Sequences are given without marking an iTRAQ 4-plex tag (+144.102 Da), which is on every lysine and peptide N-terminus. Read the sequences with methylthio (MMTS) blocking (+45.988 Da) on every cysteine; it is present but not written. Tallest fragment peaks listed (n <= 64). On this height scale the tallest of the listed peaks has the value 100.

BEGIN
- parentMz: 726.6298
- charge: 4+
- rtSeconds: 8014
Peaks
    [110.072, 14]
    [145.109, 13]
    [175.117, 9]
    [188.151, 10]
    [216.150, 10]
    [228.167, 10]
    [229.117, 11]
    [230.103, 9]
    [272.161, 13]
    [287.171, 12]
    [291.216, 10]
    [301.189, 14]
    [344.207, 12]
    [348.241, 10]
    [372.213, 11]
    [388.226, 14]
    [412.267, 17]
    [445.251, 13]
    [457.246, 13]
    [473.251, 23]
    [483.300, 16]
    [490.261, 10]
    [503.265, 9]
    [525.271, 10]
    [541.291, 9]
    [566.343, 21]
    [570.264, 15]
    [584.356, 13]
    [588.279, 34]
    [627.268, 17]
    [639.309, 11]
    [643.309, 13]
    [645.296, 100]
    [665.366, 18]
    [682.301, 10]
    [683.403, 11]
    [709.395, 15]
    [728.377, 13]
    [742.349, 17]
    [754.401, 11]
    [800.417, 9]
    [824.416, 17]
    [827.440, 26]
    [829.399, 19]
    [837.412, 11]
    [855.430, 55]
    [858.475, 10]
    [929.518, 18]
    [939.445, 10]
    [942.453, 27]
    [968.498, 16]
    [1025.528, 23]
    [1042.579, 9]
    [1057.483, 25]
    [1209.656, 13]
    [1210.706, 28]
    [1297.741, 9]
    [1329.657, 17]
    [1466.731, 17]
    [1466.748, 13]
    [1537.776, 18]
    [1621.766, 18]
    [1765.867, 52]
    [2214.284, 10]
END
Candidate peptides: {"AAGEDGPLLGIPMAHKDIFCTTGVR": 0.99}
Molecular formula: C121[13C]6H207N33[15N]2O36S3
Monoisotopic mass: 2902.4747 Da
Precursor mass error: +5.3 ppm
Explained intensity: 56%
Bond coverage: 17 of 24
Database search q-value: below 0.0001
Peaks accounted for:
| m/z | ion |
|---|---|
| 175.117 | y1 |
| 682.301 | y6 |
| 942.453 | y8 |
| 1057.483 | y9 |
| 1329.657 | y10 |
| 1466.731 | y11 |
| 1537.776 | y12 |
| 1765.867 | y14 |
| 216.150 | b1 |
| 344.207 | b3 |
| 473.251 | b4 |
| 588.279 | b5 |
| 645.296 | b6 |
| 742.349 | b7 |
| 855.430 | b8 |
| 968.498 | b9 |
| 1025.528 | b10 |
| 570.264 | b5-H2O |
| 837.412 | b8-H2O |
| 188.151 | a1 |
| 445.251 | a4 |
| 827.440 | a8 |
| 229.117 | DI internal |
| 709.395 | PMAHK internal |
| 824.416 | PMAHKD internal |
| 110.072 | immonium H |
| 145.109 | whole tag |

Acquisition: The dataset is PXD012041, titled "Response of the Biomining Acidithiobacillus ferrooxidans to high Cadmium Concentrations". Taxon: Acidithiobacillus ferrooxidans ATCC 53993. Sample conditions: strain: ATCC 53993; material: cells; itraq mix: control (114), adapted to 100 mM CdSO4 (115), 60 min shock in 75 mM CdSO4 (116). Proteins were cut into peptides with trypsin. Instrument of acquisition: TripleTOF 5600.